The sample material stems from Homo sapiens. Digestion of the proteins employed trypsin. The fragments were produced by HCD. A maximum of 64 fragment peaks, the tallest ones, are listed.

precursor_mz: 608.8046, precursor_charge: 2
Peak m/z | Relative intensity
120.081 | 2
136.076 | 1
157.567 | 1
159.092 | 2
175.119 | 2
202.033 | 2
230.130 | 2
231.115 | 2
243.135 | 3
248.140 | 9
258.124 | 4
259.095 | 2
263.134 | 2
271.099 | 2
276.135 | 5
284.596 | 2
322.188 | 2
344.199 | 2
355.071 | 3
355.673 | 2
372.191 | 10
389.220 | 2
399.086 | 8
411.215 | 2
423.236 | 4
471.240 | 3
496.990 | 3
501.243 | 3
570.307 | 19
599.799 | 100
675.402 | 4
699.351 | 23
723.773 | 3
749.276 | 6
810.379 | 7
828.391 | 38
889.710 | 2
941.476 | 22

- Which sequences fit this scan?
  QFIQ[+0.9840]EFTFR (very strong)

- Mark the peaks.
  {"immonium F": 120.081, "y1": 175.119, "internal IQ[+0.9840]": 243.135, "a2": 248.140, "b2-H2O": 258.124, "internal Q[+0.9840]E": 259.095, "b2": 276.135, "y2": 322.188, "b3-NH3": 372.191, "b3": 389.220, "y3": 423.236, "y7²⁺": 471.240, "y4": 570.307, "precursor-H2O²⁺": 599.799, "y5": 699.351, "y6-H2O": 810.379, "y6": 828.391, "y7": 941.476}

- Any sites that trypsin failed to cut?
  No site was missed.

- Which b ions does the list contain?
  b2 and b3.

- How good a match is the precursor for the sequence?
  Theoretical m/z 608.8035; mass error +1.8 ppm.